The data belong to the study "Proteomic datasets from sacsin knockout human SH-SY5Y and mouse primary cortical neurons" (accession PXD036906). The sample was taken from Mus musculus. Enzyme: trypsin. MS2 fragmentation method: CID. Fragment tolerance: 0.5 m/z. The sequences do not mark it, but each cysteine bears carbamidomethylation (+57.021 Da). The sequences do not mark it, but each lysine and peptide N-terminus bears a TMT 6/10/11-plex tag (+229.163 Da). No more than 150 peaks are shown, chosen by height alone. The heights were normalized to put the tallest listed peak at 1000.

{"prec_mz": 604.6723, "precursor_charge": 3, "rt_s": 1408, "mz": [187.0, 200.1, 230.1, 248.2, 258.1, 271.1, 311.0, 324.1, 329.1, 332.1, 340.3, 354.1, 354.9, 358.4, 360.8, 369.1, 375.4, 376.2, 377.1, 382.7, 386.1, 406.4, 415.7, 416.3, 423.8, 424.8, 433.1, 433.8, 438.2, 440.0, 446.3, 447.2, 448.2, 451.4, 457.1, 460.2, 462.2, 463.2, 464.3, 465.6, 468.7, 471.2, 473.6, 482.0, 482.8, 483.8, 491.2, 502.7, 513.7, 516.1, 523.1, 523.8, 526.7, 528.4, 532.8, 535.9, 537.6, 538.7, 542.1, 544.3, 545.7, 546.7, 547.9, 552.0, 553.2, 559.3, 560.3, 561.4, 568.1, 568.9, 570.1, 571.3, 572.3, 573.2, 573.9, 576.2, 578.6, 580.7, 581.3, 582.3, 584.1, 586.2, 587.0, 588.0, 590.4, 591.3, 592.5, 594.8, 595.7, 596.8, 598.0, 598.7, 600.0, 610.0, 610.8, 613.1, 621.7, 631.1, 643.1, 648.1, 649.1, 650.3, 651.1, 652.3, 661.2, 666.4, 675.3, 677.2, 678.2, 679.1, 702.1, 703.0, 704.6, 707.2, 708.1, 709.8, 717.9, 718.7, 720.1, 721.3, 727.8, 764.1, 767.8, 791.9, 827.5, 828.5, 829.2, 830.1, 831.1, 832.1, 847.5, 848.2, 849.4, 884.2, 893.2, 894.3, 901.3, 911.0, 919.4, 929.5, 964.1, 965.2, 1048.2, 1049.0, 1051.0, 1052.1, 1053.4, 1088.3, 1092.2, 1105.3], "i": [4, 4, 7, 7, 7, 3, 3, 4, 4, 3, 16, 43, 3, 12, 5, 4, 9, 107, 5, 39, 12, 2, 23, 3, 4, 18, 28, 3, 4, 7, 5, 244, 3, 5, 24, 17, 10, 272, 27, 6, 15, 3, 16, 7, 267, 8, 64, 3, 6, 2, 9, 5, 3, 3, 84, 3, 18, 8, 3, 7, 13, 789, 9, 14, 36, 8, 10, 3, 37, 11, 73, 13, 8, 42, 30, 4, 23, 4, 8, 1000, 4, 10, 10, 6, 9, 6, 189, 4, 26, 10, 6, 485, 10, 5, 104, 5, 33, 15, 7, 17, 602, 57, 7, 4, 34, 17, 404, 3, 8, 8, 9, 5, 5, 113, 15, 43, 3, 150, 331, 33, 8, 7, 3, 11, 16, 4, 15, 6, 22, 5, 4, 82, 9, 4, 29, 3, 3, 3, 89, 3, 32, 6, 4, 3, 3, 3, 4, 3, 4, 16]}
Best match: QVLHGEAQAGESK - 0.99
Modified residues: only the fixed ones
Elemental formula: C72[13C]8H132N20[15N]2O25
Monoisotopic mass: 1810.9943 Da
Matched intensity: 81%
Bond coverage: 11 of 12
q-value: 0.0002
Source protein: Adenylyltransferase and sulfurtransferase MOCS3 (Mocs3, A2BDX3)
Taxon: Mus musculus
Measured neutral mass: 1810.995 Da
Explained peaks:
354.1: b4++
376.2: y1
377.1: y1 iso1
382.7: b5++
415.7: y6-H2O++
447.2: b6++
457.1: b2
463.2: y2
464.3: y2 iso1
482.8: b7++
546.7: b8++
570.1: b3
571.3: b3 iso1
573.2: b9-H2O++
582.3: b9++
598.7: p-H2O+++
610.8: b10++
621.7: y10++
649.1: y4
650.3: y4 iso1
675.3: b11++
707.2: b4
708.1: b4 iso1
709.8: b12-H2O++
718.7: b12++ or y12-H2O++
720.1: y5
721.3: y5 iso1
848.2: y6
893.2: b6
894.3: b6 iso1
919.4: y7
964.1: b7
965.2: b7 iso1